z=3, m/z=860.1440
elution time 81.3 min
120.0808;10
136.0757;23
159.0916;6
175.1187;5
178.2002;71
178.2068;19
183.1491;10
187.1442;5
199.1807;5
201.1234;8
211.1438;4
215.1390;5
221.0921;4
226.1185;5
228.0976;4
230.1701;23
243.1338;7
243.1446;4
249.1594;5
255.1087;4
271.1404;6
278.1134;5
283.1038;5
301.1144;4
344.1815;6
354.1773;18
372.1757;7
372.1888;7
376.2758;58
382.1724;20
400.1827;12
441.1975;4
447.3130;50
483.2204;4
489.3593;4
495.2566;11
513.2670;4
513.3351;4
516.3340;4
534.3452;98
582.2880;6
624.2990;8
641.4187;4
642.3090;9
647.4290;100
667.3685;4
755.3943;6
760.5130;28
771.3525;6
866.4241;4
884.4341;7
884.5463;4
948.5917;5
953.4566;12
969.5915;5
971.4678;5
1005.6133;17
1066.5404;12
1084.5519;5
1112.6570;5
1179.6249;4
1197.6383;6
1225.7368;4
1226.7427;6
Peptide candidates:
1) EGGGVIEELSILYGGVGSTIISAK[TMT6plex] (high)
Protein's organism: Mus musculus
Precursor neutral mass: 2577.410 Da
Residues the ladder does not order: E1-G4, Y13-V16, S18-T19
Labelled peaks:
| m/z | ion |
|---|---|
| 136.08 | immonium Y |
| 187.14 | internal-TI-CO |
| 201.12 | internal-LS |
| 215.14 | internal-TI |
| 221.09 | internal-YG |
| 230.17 | intact tag |
| 243.13 | internal-IE |
| 271.14 | internal-GGGV |
| 278.11 | internal-YGG |
| 283.10 | b4-H2O |
| 301.11 | b4 |
| 372.18 | internal-IEE |
| 372.19 | a5 |
| 376.28 | y1 |
| 382.17 | b5-H2O |
| 400.18 | b5 |
| 447.31 | y2 |
| 495.26 | b6-H2O |
| 513.27 | b6 |
| 516.33 | y3-H2O |
| 534.35 | y3 |
| 624.30 | b7-H2O |
| 642.31 | b7 |
| 647.43 | y4 |
| 760.51 | y5 |
| 771.35 | b8 |
| 866.42 | b9-H2O |
| 884.43 | b9 |
| 948.59 | y7 |
| 953.46 | b10-H2O |
| 971.47 | b10 |
| 1005.61 | y8 |
| 1066.54 | b11-H2O |
| 1084.55 | b11 |
| 1179.62 | b12-H2O |
| 1197.64 | b12 |

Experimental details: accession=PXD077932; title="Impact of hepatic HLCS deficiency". Sample species: Mus musculus. Protease used: trypsin. Spectra were acquired by HCD fragmentation; the instrument was Orbitrap Fusion Lumos.